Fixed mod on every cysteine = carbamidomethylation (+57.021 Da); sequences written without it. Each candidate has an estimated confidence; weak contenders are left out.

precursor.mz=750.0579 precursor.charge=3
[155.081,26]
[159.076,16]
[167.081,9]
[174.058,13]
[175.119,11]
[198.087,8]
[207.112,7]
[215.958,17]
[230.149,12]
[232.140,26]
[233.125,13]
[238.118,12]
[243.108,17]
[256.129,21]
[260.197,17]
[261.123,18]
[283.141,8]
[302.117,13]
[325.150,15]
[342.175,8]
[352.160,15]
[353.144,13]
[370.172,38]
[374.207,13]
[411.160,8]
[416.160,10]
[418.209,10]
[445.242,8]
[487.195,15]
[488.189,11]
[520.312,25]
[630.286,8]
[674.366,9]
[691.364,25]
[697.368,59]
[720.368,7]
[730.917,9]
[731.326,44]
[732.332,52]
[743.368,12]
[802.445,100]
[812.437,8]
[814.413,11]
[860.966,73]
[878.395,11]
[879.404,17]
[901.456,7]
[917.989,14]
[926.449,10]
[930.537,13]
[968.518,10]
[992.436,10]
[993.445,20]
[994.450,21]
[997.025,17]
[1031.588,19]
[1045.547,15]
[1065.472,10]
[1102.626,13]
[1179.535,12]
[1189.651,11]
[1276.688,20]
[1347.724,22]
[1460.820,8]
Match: ASPGTNPYLASSATKPANPYLK
Certainty: firm, 99%
Competing matches: none found
Elemental formula: C101H158N26O32
Share of listed intensity explained: 50%
Cleavages seen: 16 of 21
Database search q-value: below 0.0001
Observed mass: 2247.152 Da
Order not fixed by the main ion series: A1-S2, P16-N18, P19-Y20, L21-K22
Interpreted peaks:
[155.081,26] <?>
[159.076,16] <b2>
[167.081,9] <?>
[174.058,13] <?>
[175.119,11] <?>
[198.087,8] <?>
[207.112,7] <?>
[215.958,17] <?>
[230.149,12] <?>
[232.140,26] <?>
[233.125,13] <?>
[238.118,12] <b3-H2O>
[243.108,17] <?>
[256.129,21] <b3>
[260.197,17] <y2>
[261.123,18] <?>
[283.141,8] <PAN internal>
[302.117,13] <?>
[325.150,15] <?>
[342.175,8] <?>
[352.160,15] <?>
[353.144,13] <?>
[370.172,38] <PGTN internal>
[374.207,13] <PYL internal>
[411.160,8] <?>
[416.160,10] <?>
[418.209,10] <?>
[445.242,8] <PYLA internal>
[487.195,15] <?>
[488.189,11] <?>
[520.312,25] <y4>
[630.286,8] <PGTNPY internal>
[674.366,9] <y13 2+>
[691.364,25] <?>
[697.368,59] <y20 3+>
[720.368,7] <?>
[730.917,9] <?>
[731.326,44] <?>
[732.332,52] <?>
[743.368,12] <?>
[802.445,100] <y7>
[812.437,8] <y15 2+>
[814.413,11] <?>
[860.966,73] <y16 2+>
[878.395,11] <?>
[879.404,17] <?>
[901.456,7] <?>
[917.989,14] <y17 2+>
[926.449,10] <?>
[930.537,13] <y8>
[968.518,10] <y18 2+>
[992.436,10] <?>
[993.445,20] <?>
[994.450,21] <?>
[997.025,17] <y19 2+>
[1031.588,19] <y9>
[1045.547,15] <y20 2+>
[1065.472,10] <?>
[1102.626,13] <y10>
[1179.535,12] <?>
[1189.651,11] <y11>
[1276.688,20] <y12>
[1347.724,22] <y13>
[1460.820,8] <y14>

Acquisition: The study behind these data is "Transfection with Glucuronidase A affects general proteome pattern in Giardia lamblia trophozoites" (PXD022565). Sample origin: Giardia duodenalis assemblage B. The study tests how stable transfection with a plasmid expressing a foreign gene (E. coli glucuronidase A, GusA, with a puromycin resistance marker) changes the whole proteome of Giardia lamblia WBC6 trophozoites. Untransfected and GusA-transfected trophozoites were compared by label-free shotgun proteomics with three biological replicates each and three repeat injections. The sample: strain: WBC6; material: trophozoites; genotype: wild type (untransfected); medium: modified TYI-S-33. Enzyme used for proteolysis: trypsin. Recorded with HCD fragmentation (instrument: Q Exactive HF).